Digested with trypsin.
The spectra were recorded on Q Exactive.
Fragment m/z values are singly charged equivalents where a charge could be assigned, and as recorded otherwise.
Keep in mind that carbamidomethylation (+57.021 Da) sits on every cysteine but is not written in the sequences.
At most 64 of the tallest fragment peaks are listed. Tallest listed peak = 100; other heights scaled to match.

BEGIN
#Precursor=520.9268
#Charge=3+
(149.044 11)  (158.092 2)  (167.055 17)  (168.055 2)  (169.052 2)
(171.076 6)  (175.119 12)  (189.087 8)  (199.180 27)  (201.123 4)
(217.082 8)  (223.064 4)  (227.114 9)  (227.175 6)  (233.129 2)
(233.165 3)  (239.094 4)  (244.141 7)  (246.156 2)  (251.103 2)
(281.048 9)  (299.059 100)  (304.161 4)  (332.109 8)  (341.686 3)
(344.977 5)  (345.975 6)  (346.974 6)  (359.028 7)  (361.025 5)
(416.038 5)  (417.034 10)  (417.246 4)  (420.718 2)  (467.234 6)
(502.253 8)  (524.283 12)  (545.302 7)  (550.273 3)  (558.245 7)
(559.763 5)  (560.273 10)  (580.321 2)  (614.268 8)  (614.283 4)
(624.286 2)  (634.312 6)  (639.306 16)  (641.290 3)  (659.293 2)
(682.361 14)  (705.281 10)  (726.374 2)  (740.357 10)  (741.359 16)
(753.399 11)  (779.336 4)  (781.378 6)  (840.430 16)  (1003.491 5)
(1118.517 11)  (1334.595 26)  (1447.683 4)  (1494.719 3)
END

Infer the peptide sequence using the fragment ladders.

Converting the precursor at m/z 520.9268 (3+) to neutral mass gives 1559.759 Da.

y-ion ladder, read starting at the C-terminus, from H2O plus a proton (19.018):
y1 175.119: +156.101 = R
y2 304.161: +129.042 = E
y3 417.246: +113.085 = L/I
y4 545.302: +128.056 = Q
y5 682.361: +137.059 = H
y6 753.399: +71.038 = A
y7 840.430: +87.031 = S
y8 1003.491: +163.061 = Y
y9 1118.517: +115.026 = D
y11 1334.595: +216.078 = a gap that could be D + T, or E + S
y12 1447.683: +113.088 = L/I
MH+ - last y ion: 113.08 = L/I

These singly charged ions give only part of the sequence: LL<216.078>DYSAHQLER. Read L as L or I.

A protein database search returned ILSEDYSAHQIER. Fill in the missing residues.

216.078 Da is SE, whose residues add up to 216.075.
Total: 1559.758 Da calculated, 1559.759 Da from the precursor.

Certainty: firm, 99%
Matched peaks: [(175.119, "y1"), (304.161, "y2"), (417.246, "y3"), (545.302, "y4"), (682.361, "y5"), (341.686, "y5 2+"), (753.399, "y6"), (840.430, "y7"), (420.718, "y7 2+"), (1003.491, "y8"), (502.253, "y8 2+"), (1118.517, "y9"), (559.763, "y9 2+"), (624.286, "y10 2+"), (1334.595, "y11"), (1447.683, "y12"), (227.175, "b2"), (158.092, "y1-NH3"), (659.293, "y11-NH3 2+"), (199.180, "a2"), (332.109, "SED internal")]